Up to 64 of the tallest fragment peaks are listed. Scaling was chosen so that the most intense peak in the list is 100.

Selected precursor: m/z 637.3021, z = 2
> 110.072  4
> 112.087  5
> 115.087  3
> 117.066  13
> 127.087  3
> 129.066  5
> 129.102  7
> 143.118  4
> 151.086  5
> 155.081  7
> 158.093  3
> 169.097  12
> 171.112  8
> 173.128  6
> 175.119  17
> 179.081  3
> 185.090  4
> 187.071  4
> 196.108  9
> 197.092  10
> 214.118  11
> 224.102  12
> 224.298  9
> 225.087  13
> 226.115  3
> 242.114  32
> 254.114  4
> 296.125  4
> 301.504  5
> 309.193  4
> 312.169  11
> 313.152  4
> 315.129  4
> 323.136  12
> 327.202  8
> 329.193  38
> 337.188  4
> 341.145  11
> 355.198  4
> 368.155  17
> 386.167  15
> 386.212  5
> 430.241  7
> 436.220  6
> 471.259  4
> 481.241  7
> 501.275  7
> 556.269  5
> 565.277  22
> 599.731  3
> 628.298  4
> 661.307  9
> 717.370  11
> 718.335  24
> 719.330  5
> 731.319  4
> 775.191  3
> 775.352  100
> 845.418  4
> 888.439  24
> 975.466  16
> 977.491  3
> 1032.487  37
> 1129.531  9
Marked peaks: imm(R-17) 112.087; a1 117.066; int(PG-28) 127.087; int(IG-28) 143.118; int(PG) 155.081; y1-17 158.093; int(IG) 171.112; y1 175.119; a2 214.118; b2-18 224.102; b2 242.114; y3-17 312.169; y3 329.193; int(PGSI) 355.198; b4-18 368.155; b4 386.167; y4 430.241; b5-18 481.241; y5 501.275; b6 556.269; y12^2 565.277; precursor-18^2 628.298; y6 661.307; y7 718.335; y8 775.352; y9 888.439; y10 975.466; y11 1032.487; y12 1129.531
Top hit: (+57.02)-SPGSIGGC(+57.02)ATPGR - probable
Error: +1.2 ppm
Backbone bonds with an ion: 11 of 12
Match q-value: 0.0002
Protein match: Large ribosomal subunit protein uL3 (rplC, A0ABY6IA71)
Residues: 146-158
Taxon: Streptomyces peucetius
Precursor neutral mass: 1272.590 Da
Stretches of unproven order: P11-G12

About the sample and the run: Taxon: Streptomyces peucetius subsp. caesius. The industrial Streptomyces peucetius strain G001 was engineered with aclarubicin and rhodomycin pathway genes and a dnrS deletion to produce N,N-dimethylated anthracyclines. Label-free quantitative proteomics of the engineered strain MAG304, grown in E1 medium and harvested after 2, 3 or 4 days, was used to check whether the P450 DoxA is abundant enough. Proteins were subjected to digestion with trypsin. Acquisition: HCD on Q Exactive HF.